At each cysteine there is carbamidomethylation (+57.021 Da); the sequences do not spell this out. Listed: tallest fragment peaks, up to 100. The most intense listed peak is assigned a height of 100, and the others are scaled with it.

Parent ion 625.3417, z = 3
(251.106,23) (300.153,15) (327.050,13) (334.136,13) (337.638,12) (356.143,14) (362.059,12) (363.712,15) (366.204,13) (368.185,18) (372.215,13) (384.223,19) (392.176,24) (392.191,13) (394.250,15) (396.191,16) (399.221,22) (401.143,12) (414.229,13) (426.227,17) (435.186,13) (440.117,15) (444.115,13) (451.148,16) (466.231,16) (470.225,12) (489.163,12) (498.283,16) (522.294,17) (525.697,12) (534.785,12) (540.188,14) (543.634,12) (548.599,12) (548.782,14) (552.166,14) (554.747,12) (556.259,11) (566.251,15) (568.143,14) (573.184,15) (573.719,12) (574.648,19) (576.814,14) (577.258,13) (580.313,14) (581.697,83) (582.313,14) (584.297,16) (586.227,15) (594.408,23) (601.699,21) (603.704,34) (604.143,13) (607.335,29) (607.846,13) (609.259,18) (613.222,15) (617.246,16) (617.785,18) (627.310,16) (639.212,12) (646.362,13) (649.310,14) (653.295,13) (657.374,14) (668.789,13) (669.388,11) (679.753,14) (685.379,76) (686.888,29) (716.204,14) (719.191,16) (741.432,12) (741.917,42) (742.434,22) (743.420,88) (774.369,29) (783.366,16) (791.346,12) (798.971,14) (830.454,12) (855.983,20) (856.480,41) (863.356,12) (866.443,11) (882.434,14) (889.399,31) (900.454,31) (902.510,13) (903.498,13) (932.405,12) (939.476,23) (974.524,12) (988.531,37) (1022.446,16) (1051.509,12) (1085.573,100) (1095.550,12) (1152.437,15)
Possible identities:
  YDILGVKPSASPEEIKK [0.99]
Elemental formula: C85H140N20O27
Monoisotopic mass: 1873.0197 Da
Precursor error: -8.7 ppm
Explained intensity: 28%
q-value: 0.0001
Termini: one end was not made by the enzyme
Residues whose order the peaks leave open: D2-I3, G5-V6, S9-A10, E13-K17
Peak labels: 1085.573 is y10, 743.420 is y6, 685.379 is y13++, 741.917 is y14++, 856.480 is y16++ iso1, 988.531 is y9, 607.335 is y11++, 392.176 is b3, 399.221 is int. DILG, 855.983 is y16++, 356.143 is int. PEE, 372.215 is y6++, 646.362 is y5, 830.454 is y7

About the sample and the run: Experimental condition: organism: Macaca fascicularis; material: sperm. Digestion of the proteins employed trypsin. The instrument used was timsTOF Pro.